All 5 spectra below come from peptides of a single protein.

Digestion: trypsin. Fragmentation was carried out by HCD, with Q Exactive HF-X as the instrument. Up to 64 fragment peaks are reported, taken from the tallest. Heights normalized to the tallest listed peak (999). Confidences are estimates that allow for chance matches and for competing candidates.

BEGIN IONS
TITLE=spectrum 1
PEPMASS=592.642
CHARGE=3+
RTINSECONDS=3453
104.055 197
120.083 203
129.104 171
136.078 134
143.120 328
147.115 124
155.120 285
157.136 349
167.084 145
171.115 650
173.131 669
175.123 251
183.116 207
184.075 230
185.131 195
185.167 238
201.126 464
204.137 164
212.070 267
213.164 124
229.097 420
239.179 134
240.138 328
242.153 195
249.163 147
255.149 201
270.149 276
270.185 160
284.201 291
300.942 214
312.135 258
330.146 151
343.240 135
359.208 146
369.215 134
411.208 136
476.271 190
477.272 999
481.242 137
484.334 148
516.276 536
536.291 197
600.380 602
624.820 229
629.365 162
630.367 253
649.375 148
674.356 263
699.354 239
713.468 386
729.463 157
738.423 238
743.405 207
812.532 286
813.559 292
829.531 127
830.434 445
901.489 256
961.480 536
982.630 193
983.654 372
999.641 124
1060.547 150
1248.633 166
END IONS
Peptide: NNTVVSTVMSNLGFHR
Certainty: near certain
Assignments:
516.276  y4
961.480  y8
830.434  y7
229.097  b2
212.070  b2-17
674.356  y12(2+)
312.135  b3-18
175.123  y1
624.820  y11(2+)
743.405  y6
120.083  imm F
104.055  imm M
1248.633  y11
629.365  y5
330.146  b3
1060.547  y9
481.242  y8(2+)
411.208  b4-18

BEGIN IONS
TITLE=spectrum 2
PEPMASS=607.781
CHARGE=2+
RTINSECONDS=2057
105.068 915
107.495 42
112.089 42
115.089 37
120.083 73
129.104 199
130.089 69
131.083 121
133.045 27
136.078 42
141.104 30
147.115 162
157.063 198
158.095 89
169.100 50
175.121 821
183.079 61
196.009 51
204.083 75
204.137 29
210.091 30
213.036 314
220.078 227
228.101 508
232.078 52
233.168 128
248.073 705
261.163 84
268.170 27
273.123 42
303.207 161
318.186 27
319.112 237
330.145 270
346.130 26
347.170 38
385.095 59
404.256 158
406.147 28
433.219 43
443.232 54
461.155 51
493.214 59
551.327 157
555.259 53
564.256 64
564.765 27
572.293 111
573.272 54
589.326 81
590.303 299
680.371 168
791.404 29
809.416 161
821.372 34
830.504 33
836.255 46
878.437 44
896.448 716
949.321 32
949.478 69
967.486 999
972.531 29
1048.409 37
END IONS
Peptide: SC(cam)ASEEFTGVK
Certainty: near certain
Assignments:
967.486  y9
896.448  y8
248.073  b2
319.112  b3
220.078  a2
129.104  y1-18
680.371  y6
147.115  y1
809.416  y7
303.207  y3
404.256  y4
551.327  y5
204.083  int. C(cam)A-28
120.083  imm F
130.089  y1-17
949.478  y9-18
555.259  y10-18(2+)
232.078  int. C(cam)A
878.437  y8-18
791.404  y7-18
406.147  b4
133.045  imm C(cam)
346.130  int. SEE

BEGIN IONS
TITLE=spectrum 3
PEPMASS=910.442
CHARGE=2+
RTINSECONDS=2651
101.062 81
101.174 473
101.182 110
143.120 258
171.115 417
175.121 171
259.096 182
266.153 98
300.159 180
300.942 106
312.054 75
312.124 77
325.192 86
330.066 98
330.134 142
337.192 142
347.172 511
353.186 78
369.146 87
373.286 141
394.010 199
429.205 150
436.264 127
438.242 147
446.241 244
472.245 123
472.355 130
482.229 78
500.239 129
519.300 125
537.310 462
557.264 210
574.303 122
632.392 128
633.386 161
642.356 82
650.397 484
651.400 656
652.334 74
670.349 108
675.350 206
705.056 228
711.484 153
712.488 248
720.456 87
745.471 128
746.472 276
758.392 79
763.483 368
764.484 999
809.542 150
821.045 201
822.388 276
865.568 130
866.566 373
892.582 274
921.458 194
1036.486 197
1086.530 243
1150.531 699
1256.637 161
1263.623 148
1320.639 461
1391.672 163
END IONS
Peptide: GLEEAGINDVM(ox)TQVGDR
Certainty: near certain
Assignments:
1150.531  y10
347.172  y3
1320.639  y12
171.115  b2
822.388  y7
143.120  a2
446.241  y4
1086.530  y10-64
557.264  b6
675.350  y6
1036.486  y9
921.458  y8
300.159  b3
175.121  y1
1391.672  y13
1256.637  y12-64
429.205  b4
1263.623  y11
330.134  int. EEA
500.239  b5
472.245  a5
574.303  y5
670.349  b7
642.356  a7
758.392  y7-64
482.229  b5-18
312.124  int. EEA-18
652.334  b7-18

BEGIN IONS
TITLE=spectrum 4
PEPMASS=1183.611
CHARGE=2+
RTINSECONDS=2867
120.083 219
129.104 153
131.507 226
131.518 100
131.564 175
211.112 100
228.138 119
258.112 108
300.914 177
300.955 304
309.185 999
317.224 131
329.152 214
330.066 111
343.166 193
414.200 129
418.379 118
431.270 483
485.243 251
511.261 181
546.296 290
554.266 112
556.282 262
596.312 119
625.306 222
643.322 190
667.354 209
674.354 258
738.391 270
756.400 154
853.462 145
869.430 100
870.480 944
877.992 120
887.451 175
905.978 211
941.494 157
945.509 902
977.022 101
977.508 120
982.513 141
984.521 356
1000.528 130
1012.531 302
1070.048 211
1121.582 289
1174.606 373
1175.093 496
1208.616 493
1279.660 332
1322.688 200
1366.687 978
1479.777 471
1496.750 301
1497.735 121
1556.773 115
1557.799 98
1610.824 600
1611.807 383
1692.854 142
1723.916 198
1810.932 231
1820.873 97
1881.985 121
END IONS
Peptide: VQDAAASIMISASHNPVQDNGIK
Certainty: near certain
Assignments:
1366.687  y13
870.480  y8
1610.824  y15
1175.093  parent-17(2+)
1208.616  y11
431.270  y4
1479.777  y14
1174.606  parent-18(2+)
984.521  y9
1279.660  y12
1012.531  y20(2+)
1496.750  b15
546.296  y5
1121.582  y10
738.391  b8-18
556.282  b6
674.354  y6
485.243  b5
1810.932  y17
625.306  b7-18
329.152  int. DAAA
905.978  y17(2+)
1070.048  y21(2+)
1723.916  y16
343.166  b3
643.322  b7
887.451  b9
941.494  y18(2+)
756.400  b8
129.104  y1-18
853.462  y8-17
1692.854  b17
982.513  b10-18
317.224  y3
1000.528  b10
414.200  b4
1881.985  y18
228.138  b2
554.266  int. PVQDN
258.112  int. DAA
977.022  y19(2+)
211.112  b2-17
869.430  b9-18

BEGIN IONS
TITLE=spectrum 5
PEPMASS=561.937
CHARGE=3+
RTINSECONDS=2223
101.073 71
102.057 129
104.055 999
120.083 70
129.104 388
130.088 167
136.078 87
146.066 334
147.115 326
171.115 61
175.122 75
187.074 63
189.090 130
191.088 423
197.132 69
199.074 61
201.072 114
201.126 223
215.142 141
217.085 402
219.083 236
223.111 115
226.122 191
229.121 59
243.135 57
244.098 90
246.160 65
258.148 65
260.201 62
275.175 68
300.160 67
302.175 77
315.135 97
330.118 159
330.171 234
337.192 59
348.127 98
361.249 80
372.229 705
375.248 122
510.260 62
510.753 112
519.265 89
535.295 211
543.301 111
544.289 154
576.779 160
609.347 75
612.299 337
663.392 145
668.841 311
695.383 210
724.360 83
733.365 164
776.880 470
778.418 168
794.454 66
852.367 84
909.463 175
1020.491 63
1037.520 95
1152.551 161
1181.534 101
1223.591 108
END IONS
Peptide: MSELADQMDKYPQK
Certainty: near certain
Assignments:
104.055  imm M
372.229  y3
776.880  y13(2+)
191.088  a2
217.085  int. SE
129.104  y1-18
612.299  y10(2+)
147.115  y1
668.841  y11(2+)
219.083  b2
330.171  int. SEL
535.295  y4
226.122  int. PQ
909.463  y7
778.418  y6
130.088  y1-17
733.365  y12(2+)
1152.551  y9
576.779  y9(2+)
330.118  b3-18
663.392  y5
215.142  int. EL-28
189.090  int. SE-28
102.057  imm E
201.072  b2-18
510.753  y8-17(2+)
1223.591  y10
348.127  b3
315.135  int. ADQ
1037.520  y8
244.098  int. DQ
519.265  y8(2+)
136.078  imm Y
724.360  y12-18(2+)
101.073  imm Q
275.175  y2
300.160  int. LAD
258.148  y2-17
1020.491  y8-17
187.074  int. AD
510.260  y8-18(2+)
199.074  int. SE-18
243.135  int. EL

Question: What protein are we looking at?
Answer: Phosphoglucosamine mutase (glmM, A0A1D2JTH2, Brochothrix thermosphacta).

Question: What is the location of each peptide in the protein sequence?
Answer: VQDAAASIMISASHNPVQDNGIK (90-112), SCASEEFTGVK (167-177), NNTVVSTVMSNLGFHR (279-294), GLEEAGINDVMTQVGDR (295-311), MSELADQMDKYPQK (361-374).

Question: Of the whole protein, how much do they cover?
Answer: Sequence coverage: 81/449 residues, 18%.